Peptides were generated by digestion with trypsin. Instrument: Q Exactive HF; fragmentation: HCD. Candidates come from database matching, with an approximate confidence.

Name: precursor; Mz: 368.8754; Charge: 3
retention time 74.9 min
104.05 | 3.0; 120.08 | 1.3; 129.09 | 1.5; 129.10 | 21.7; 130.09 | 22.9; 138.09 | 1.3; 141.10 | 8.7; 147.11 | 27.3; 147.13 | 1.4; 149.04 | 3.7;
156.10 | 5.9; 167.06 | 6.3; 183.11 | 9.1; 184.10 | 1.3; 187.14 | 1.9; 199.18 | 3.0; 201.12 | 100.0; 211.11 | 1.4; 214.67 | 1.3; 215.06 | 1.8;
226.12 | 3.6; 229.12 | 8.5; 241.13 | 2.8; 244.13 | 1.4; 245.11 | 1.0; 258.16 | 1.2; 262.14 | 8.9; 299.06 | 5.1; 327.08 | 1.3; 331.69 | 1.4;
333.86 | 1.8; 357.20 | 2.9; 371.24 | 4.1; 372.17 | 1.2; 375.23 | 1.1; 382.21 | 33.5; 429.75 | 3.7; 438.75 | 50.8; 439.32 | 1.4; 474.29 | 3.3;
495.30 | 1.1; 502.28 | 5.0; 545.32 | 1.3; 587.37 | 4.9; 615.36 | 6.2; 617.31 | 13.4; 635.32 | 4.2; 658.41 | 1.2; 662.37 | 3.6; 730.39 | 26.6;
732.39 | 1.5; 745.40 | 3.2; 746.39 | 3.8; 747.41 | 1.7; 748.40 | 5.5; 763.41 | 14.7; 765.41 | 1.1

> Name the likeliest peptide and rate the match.
1. DLITRMLDK 99%

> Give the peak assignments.
imm M 104.05; y1-H2O 129.10; y1-NH3 130.09; y1 147.11; a2 201.12; b2-H2O 211.11; b2 229.12; y2-H2O 244.13; y2-NH3 245.11; internal-TR 258.16; y2 262.14; y5 2+ 331.69; internal-ITR 371.24; y3 375.23; y6 2+ 382.21; y7-H2O 2+ 429.75; y7 2+ 438.75; y8 2+ 495.30; internal-ITRM 502.28; y5 662.37; b6 730.39; y6-H2O 745.40; y6-NH3 746.39; y6 763.41

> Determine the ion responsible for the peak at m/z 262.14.
The peak at m/z 262.14 is the ion y2, which here means the last 2 residues (DK), charge 1+.